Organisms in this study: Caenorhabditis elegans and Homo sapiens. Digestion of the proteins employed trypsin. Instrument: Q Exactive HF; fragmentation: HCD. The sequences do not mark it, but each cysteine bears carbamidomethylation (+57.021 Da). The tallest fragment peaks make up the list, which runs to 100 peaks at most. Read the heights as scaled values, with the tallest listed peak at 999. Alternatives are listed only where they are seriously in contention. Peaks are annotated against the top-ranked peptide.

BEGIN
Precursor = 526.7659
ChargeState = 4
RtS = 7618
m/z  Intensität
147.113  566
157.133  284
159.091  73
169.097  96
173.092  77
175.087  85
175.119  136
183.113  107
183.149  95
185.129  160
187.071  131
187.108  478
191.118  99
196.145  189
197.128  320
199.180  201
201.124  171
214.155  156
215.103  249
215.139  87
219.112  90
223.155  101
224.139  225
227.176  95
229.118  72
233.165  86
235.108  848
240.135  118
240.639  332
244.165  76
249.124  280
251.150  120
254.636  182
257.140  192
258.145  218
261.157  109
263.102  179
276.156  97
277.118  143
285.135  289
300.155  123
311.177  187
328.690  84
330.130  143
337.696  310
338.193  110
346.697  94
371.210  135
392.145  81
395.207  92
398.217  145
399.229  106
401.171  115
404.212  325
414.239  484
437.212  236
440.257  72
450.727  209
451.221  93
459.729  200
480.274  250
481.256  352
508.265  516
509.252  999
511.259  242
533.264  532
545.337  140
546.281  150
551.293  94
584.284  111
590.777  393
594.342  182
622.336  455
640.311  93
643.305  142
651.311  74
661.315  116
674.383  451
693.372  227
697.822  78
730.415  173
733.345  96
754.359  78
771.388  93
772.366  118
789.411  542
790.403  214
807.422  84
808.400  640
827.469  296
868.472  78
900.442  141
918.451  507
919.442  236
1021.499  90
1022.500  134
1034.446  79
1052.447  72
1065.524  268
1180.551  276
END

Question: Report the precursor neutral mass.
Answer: In daltons, 2103.034, from (m/z − 1.00728) × 4.

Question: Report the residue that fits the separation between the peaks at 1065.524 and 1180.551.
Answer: Difference 115.027, in line with aspartate (D) (residue mass 115.027).

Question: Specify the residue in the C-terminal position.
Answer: Lysine, written K.

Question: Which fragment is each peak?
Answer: 147.113 is y1+ +K; 276.156 is y2+ +E; 545.337 is y4+ +RL; 674.383 is y5+ +E; 337.696 is y5++; 789.411 is y6+ +D; 395.207 is y6++; 918.451 is y7+ +E; 459.729 is y7++; 1065.524 is y8+ +F; 533.264 is y8++; 1180.551 is y9+ +D; 590.777 is y9++; 640.311 is y10++ +V; 697.822 is y11++ +D; 733.345 is y12++ +A; 258.145 is y2-H2O+; 328.690 is y5-H2O++; 900.442 is y7-H2O+; 450.727 is y7-H2O++; 451.221 is y7-NH3++; 224.139 is b2-H2O+; 371.210 is b3-H2O+; 508.265 is b4-H2O+; 509.252 is b4-NH3+; 254.636 is b4-H2O++; 622.336 is b5-NH3+; 311.177 is b5-H2O++; 693.372 is b6-NH3+; 346.697 is b6-H2O++; 807.422 is b7-H2O+; 808.400 is b7-NH3+; 404.212 is b7-H2O++; 1021.499 is b9-H2O+; 1022.500 is b9-NH3+; 511.259 is b9-H2O++; 214.155 is a2+; 157.133 is internal LA-CO; 185.129 is internal LA; 187.071 is internal AD; 187.108 is internal DV-CO; 215.103 is internal DV; 223.155 is internal HL-CO; 233.165 is internal LF-CO; 235.108 is internal DF-CO; 249.124 is internal FE-CO; 251.150 is internal HL; 257.140 is internal FH-CO; 261.157 is internal LF; 263.102 is internal DF; 277.118 is internal FE; 285.135 is internal FH; 300.155 is internal LAD; 330.130 is internal DVD; 392.145 is internal DFE; 398.217 is internal LFH; 437.212 is internal HLAD

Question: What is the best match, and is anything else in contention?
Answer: QLFHLADVDFEDERLEK
Estimated confidence: very strong, 99%